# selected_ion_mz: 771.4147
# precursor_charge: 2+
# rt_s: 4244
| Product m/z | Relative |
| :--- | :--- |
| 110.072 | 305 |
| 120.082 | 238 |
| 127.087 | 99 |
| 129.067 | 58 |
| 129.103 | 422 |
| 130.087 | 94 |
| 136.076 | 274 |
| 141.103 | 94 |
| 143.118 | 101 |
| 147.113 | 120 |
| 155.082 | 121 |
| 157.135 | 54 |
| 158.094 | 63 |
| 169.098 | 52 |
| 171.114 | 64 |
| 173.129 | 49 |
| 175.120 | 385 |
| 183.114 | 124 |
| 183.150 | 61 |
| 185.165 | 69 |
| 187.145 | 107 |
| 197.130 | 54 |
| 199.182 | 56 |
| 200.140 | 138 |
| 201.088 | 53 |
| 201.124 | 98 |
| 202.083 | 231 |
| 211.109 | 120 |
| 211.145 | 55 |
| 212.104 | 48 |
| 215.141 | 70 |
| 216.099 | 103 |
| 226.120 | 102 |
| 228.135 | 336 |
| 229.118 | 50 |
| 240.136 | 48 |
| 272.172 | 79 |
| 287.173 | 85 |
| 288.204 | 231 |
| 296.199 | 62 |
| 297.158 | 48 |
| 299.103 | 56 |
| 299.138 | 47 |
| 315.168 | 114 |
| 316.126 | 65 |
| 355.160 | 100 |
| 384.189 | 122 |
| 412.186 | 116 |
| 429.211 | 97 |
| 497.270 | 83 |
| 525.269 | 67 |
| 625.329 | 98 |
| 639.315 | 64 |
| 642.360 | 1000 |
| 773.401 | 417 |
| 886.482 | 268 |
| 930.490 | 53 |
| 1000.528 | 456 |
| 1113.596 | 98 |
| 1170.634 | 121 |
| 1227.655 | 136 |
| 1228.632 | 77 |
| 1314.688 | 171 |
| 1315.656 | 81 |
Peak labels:
143.12,GI-CO internal
158.09,y1-NH3
171.11,GI internal
175.12,y1
200.14,a2
202.08,NS internal
211.11,b2-NH3
226.12,PQ internal
228.14,b2
287.17,a3
288.20,y2
297.16,b3-H2O
315.17,b3
316.13,NSGG internal
355.16,b4-NH3
412.19,b5-NH3
429.21,b5
525.27,b6-NH3
625.33,y5-NH3
639.32,b7-NH3
642.36,y5
773.40,y6
886.48,y7
1000.53,y8
1170.63,y10
1227.66,y11
1314.69,y12
Candidate sequences:
- LNSGGINLMPQEIR, very strong
Calculated mass: 1540.8032 Da
Matched intensity: 58%
Bonds covered: 10 of 13
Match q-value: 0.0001
From protein: GmrSD restriction endonucleases N-terminal domain-containing protein (kuste4422, Q1Q598)
Position in protein: 208-221
Organism: Kuenenia stuttgartiensis
Observed mass: 1540.815 Da
Order taken from the database: L1-N2, P10-E12

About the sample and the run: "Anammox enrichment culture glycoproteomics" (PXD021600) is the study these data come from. The study covers Candidatus Kuenenia stuttgartensis and Candidatus Brocadia sapporoensis. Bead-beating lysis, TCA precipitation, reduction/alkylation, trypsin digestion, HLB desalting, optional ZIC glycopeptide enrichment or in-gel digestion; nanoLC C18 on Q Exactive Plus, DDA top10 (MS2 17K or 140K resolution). Conditions of this sample: material: enrichment culture biomass. Enzyme used for proteolysis: trypsin. The fragments were produced by HCD.